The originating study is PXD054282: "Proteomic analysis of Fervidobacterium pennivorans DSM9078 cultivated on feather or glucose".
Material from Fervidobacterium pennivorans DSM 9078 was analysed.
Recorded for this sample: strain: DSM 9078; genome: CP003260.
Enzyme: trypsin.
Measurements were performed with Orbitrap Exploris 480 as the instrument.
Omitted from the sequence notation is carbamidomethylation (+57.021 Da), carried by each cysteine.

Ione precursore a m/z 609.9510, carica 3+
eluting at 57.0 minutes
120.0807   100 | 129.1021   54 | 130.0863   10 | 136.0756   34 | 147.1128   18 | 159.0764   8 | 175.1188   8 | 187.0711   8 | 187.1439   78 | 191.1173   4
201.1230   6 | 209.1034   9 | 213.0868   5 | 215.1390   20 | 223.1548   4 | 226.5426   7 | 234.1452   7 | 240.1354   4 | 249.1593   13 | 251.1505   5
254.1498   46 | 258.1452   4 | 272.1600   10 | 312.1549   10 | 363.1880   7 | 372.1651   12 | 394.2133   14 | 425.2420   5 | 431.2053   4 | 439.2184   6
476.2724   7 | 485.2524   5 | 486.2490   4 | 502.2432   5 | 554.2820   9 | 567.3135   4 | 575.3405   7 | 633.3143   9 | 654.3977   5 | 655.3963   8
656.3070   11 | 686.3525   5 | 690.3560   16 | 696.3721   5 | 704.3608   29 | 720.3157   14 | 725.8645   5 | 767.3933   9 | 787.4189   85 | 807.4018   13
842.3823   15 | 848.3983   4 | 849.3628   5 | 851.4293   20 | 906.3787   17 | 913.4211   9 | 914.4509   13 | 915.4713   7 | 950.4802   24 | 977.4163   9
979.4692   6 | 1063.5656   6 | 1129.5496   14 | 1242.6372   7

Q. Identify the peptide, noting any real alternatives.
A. KFLEDAFAGESMAHM[+15.9949]K (prob. 0.90); else KFLEDAFAGESM[+15.9949]AHMK (prob. 0.10)
Same sequence; the site is what is uncertain.

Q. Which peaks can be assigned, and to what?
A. 147.1128 (y1), 431.2053 (y3), 502.2432 (y4), 720.3157 (y6), 849.3628 (y7), 906.3787 (y8), 977.4163 (y9), 704.3608 (b6), 851.4293 (b7), 129.1021 (y1-18), 130.0863 (y1-17), 842.3823 (y8-64), 913.4211 (y9-64), 686.3525 (b6-18), 120.0807 (imm F)
Probable co-eluting peptide: TLYAHLSQFAEKYEK (3+, m/z 609.98): 215.1390 (b2), 439.2184 (y3), 567.3135 (y4), 767.3933 (y6), 1129.5496 (y9), 1242.6372 (y10)